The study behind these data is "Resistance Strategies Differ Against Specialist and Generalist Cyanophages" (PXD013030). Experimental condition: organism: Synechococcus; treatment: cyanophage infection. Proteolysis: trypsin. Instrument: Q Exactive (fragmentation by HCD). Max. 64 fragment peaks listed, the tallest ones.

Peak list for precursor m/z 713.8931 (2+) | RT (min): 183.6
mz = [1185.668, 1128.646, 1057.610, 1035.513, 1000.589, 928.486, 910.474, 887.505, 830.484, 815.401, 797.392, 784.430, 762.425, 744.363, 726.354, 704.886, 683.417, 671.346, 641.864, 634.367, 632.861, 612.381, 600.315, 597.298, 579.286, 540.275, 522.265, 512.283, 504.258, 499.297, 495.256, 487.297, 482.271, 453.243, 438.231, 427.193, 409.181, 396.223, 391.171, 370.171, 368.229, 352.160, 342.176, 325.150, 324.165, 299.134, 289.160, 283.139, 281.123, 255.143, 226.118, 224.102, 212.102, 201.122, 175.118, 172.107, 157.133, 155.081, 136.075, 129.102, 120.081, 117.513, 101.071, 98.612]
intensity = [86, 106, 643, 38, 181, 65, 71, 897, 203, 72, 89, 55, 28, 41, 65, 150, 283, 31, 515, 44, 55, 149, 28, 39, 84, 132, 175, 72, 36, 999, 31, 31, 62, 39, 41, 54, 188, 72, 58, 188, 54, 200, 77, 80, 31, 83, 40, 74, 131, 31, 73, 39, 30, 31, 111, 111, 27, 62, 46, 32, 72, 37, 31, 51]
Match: SGPGAGLGFAIPINR (confidence 0.99)
Molecular formula: C64H103N19O18 | Monoisotopic mass: 1425.7728 Da | Error: -0.8 ppm | Backbone bonds with an ion: 12 of 14 | Order not fixed by the main ion series: S1-G2, P12-I13
Fragment matches: 120.08 (imm(F)), 155.08 (internal GP), 175.12 (y1+), 212.10 (internal GPG), 224.10 (b3-H2O+), 226.12 (internal PGA), 281.12 (b4-H2O+), 283.14 (internal GPGA), 289.16 (y2+), 299.13 (b4+), 342.18 (a5+), 352.16 (b5-H2O+), 370.17 (b5+), 396.22 (internal PGAGL), 409.18 (b6-H2O+), 427.19 (b6+), 453.24 (internal PGAGLG), 482.27 (y4-NH3+), 499.30 (y4+), 512.28 (a7+), 522.27 (b7-H2O+), 540.28 (b7+), 579.29 (b8-H2O+), 597.30 (b8+), 612.38 (y5+), 641.86 (y13++), 683.42 (y6+), 704.89 (prec-H2O++), 726.35 (b9-H2O+), 744.36 (b9+), 797.39 (b10-H2O+), 815.40 (b10+), 830.48 (y7+), 887.51 (y8+), 910.47 (b11-H2O+), 928.49 (b11+), 1000.59 (y9+), 1057.61 (y10+), 1128.65 (y11+), 1185.67 (y12+)